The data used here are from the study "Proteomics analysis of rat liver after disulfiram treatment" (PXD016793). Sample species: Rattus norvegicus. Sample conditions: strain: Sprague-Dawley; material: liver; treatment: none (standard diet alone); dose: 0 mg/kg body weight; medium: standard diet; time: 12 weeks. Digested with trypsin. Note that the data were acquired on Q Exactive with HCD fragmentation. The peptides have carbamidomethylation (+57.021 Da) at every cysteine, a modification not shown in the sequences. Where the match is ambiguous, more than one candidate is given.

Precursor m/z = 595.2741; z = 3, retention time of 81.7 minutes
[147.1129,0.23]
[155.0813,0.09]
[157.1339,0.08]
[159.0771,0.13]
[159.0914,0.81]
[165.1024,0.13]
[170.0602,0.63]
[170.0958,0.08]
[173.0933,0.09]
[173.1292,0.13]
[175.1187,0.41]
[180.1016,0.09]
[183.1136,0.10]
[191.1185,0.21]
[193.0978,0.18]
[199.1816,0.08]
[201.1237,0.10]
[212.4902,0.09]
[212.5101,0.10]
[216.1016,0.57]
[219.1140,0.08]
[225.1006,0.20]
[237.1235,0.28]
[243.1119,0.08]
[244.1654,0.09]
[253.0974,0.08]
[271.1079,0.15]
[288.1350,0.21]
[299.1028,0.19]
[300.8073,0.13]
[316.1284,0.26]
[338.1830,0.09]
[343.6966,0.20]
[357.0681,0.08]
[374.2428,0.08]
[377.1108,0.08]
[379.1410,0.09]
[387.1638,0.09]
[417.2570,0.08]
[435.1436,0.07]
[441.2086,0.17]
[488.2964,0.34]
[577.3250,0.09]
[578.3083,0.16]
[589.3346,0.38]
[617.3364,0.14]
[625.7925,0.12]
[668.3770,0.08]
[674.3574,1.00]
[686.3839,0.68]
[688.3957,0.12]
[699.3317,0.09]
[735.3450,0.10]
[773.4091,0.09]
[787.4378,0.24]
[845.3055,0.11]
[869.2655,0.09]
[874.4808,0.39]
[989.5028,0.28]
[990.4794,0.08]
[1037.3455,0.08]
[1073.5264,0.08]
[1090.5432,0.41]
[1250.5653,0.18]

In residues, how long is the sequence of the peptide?
Its length is 15 residues.

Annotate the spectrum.
175.1187 y(1), 417.2570 y(3), 488.2964 y(4), 617.3364 y(5), 674.3574 y(6), 787.4378 y(7), 874.4808 y(8), 989.5028 y(9), 1090.5432 y(10), 1250.5653 y(11), 625.7925 y(11)++, 699.3317 y(12)++, 316.1284 b(2), 387.1638 b(3), 1073.5264 y(10)-NH3, 288.1350 a(2), 173.1292 SL-CO internal, 183.1136 SL-H2O internal, 191.1185 AF-CO internal, 201.1237 SL internal, 219.1140 AF internal, 377.1108 CTD internal, 379.1410 AFC internal, 159.0914 imm. W

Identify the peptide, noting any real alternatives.
WEAFCTDSLGEANKR 99%

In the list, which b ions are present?
b2 and b3.

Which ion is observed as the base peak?
At m/z 674.3574 the ion is y(6), which denotes the last 6 residues (GEANKR), charge 1+.